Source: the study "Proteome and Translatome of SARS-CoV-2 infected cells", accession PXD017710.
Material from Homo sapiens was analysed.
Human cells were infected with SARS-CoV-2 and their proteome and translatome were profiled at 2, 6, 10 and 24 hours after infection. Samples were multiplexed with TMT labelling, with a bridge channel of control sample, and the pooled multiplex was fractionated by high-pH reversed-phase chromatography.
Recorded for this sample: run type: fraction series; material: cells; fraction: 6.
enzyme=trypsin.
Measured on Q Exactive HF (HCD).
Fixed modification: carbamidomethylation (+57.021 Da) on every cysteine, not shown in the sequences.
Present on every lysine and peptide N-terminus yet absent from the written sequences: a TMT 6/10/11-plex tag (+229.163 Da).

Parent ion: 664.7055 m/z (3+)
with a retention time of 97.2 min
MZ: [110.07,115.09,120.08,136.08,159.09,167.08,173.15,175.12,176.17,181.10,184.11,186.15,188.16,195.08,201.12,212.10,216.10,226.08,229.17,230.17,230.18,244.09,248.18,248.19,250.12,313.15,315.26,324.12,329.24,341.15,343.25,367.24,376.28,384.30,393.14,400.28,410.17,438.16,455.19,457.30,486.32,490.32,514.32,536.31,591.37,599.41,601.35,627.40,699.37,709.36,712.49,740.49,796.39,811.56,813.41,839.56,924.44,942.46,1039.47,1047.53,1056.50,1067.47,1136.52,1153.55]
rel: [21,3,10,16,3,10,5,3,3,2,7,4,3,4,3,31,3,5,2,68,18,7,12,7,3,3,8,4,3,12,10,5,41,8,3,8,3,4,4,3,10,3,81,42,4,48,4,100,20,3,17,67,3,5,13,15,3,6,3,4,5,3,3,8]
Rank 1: IGNLLVPNENYCK, 99%
Calculated mass: 1991.0916 Da
Precursor error: +1.6 ppm
Bond coverage: 12 of 12
Protein: Deoxyhypusine synthase (DHPS, P49366)
Position in protein: 166-178
Protein's organism: Homo sapiens
Stretches of unproven order: none
Ions assigned: 376.28 -> y1+ | 536.31 -> y2+ | 699.37 -> y3+ | 813.41 -> y4+ | 942.46 -> y5+ | 1056.50 -> y6+ | 1153.55 -> y7+ | 343.25 -> b1+ | 400.28 -> b2+ | 514.32 -> b3+ | 627.40 -> b4+ | 740.49 -> b5+ | 839.56 -> b6+ | 796.39 -> y4-NH3+ | 924.44 -> y5-H2O+ | 1039.47 -> y6-NH3+ | 1136.52 -> y7-NH3+ | 315.26 -> a1+ | 486.32 -> a3+ | 599.41 -> a4+ | 712.49 -> a5+ | 811.56 -> a6+ | 184.11 -> int PN-CO | 212.10 -> int PN | 216.10 -> int NE-CO | 226.08 -> int NE-H2O | 244.09 -> int NE | 341.15 -> int PNE | 455.19 -> int PNEN | 136.08 -> Y immonium | 230.17 -> intact tag